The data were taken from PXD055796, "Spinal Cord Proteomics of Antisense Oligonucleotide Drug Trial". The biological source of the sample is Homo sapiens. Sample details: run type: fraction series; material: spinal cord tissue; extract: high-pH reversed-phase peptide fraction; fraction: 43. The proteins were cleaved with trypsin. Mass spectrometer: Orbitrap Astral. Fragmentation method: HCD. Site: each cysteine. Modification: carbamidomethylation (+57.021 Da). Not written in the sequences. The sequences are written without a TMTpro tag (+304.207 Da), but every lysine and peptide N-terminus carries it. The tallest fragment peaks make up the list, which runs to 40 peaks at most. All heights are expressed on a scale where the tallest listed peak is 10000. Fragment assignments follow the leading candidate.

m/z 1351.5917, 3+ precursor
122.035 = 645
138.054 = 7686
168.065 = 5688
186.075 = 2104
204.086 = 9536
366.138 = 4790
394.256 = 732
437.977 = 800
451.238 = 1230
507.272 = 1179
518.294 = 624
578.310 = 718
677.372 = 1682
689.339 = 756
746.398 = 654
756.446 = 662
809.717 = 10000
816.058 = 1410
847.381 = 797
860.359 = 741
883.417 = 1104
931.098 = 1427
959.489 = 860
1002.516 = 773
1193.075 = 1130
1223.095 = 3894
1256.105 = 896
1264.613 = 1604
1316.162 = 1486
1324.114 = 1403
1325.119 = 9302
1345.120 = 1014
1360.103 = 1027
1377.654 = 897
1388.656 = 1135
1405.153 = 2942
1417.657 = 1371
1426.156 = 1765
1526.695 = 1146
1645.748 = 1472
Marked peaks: none made
Possible identities: no reliable match
Precursor neutral mass: 4051.753 Da